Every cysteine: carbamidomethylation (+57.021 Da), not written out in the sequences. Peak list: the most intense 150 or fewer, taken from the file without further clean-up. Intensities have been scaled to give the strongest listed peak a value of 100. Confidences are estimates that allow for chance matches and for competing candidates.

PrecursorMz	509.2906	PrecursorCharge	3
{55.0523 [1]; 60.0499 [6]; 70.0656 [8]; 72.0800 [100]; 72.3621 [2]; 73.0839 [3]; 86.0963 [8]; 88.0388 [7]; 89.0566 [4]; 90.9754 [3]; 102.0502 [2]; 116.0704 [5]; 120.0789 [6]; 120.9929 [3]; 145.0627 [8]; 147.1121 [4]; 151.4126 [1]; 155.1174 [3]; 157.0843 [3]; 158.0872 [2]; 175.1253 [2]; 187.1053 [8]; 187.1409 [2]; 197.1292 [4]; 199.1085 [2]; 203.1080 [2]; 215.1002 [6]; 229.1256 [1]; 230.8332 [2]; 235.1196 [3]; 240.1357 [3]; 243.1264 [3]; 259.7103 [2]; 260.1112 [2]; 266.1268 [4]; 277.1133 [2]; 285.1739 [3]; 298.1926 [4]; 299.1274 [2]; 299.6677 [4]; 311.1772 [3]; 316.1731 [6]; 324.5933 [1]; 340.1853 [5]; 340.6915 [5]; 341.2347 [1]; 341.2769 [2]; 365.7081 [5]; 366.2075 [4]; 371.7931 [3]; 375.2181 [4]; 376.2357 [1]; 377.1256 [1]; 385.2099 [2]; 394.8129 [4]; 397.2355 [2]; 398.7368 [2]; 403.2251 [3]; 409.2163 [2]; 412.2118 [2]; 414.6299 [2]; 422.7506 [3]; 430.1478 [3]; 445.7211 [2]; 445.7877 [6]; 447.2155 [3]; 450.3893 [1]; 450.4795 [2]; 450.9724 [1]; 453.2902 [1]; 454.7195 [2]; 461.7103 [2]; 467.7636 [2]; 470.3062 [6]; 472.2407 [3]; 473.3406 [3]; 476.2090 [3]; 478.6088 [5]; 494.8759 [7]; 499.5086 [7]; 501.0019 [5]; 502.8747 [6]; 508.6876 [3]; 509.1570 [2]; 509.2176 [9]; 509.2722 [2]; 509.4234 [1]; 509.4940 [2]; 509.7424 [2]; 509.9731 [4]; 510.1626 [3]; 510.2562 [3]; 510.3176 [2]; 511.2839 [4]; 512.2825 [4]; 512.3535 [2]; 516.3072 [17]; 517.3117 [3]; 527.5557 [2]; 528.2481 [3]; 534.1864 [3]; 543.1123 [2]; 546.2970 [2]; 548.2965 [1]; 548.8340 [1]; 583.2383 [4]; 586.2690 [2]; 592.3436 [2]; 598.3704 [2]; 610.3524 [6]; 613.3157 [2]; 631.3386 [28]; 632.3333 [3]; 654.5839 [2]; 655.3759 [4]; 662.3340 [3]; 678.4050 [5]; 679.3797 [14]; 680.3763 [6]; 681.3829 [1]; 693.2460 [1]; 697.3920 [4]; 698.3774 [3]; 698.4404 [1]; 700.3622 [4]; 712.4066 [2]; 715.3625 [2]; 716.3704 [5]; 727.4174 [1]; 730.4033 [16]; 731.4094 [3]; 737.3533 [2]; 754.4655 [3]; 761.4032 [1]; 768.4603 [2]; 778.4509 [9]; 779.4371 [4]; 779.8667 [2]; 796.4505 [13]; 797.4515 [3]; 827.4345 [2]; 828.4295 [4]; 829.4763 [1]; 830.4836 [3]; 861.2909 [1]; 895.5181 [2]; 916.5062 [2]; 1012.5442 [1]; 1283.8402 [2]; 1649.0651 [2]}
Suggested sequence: VPTVNVSVVDLT[Formyl]VR, high
Modified residues: formylation on T12 | Formula: C67H116N18O22 | Calculated mass: 1524.8512 Da | Explained intensity: 47% | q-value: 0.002 | Source protein: glyceraldehyde-3-phosphate dehydrogenase (phosphorylating) (g3pdh, A0A1S6PVK8) | Residues: 65-78 | Observed mass: 1524.850 Da | Residues whose order the peaks leave open: V1-P2, T3-V4, T12-R14
Annotation: 72.0800 [imm V], 631.3386 [y5], 516.3072 [y4], 730.4033 [y6], 679.3797 [b7-H2O], 796.4505 [b8], 778.4509 [b8-H2O], 86.0963 [imm L/I], 187.1053 [int. VS], 70.0656 [imm P], 88.0388 [imm D], 610.3524 [b6], 215.1002 [int. VD], 316.1731 [y5++], 365.7081 [y6++], 511.2839 [b5], 366.2075 [y6++ iso1], 197.1292 [b2], 779.4371 [b8-NH3], 697.3920 [b7], 517.3117 [y4 iso1], 731.4094 [y6 iso1], 797.4515 [b8 iso1], 73.0839 [imm V iso1], 403.2251 [y3], 592.3436 [b6-H2O], 916.5062 [y8], 768.4603 [a8], 895.5181 [b9], 199.1085 [int. PT], 385.2099 [y3-H2O], 712.4066 [y6-H2O], 397.2355 [b4], 829.4763 [y7]

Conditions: The biological material was derived from Morus alba. Conditions of this sample: material: suspension culture cells; extract: total protein, phenol extraction, tryptic digest; time: 48 h. Digestion enzyme: trypsin. Fragmentation: CID; instrument: 6550 iFunnel Q-TOF LC/MS.